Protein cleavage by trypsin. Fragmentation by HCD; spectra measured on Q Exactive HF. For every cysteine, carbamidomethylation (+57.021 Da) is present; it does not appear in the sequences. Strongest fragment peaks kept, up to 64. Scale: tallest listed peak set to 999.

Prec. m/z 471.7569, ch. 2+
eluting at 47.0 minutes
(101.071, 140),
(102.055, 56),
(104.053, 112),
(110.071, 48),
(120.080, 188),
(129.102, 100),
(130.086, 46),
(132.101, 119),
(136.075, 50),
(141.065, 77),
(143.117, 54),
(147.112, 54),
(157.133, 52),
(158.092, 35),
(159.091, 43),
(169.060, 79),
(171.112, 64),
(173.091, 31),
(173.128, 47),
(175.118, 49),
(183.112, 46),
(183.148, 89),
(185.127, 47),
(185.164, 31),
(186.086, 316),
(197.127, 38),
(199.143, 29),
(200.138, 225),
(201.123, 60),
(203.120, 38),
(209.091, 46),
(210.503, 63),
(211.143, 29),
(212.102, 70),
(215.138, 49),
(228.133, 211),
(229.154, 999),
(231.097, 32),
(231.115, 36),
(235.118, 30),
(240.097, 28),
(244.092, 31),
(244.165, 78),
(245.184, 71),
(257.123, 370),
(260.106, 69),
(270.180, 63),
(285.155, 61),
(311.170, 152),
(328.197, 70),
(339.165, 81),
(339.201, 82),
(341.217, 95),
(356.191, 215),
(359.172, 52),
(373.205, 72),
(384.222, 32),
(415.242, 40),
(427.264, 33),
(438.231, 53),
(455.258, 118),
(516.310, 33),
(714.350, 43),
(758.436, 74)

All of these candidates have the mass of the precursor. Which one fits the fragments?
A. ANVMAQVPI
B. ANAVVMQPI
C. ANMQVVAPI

Option B, ANAVVMQPI.

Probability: 0.99
Explained peaks:
immonium Q	101.07
immonium M	104.05
y1	132.10
internal AV-CO	143.12
a2	158.09
b2-NH3	169.06
internal AV	171.11
b2	186.09
internal VV	199.14
internal VM-CO	203.12
y2-H2O	211.14
y2	229.15
internal VM	231.12
b3-NH3	240.10
b3	257.12
internal MQ	260.11
internal AVV	270.18
internal NAV	285.16
a4	328.20
b4-NH3	339.17
y3-H2O	339.20
b4	356.19
internal VMQ	359.17
internal NAVV	384.22
a5	427.26
b5-NH3	438.23
b5	455.26
b7	714.35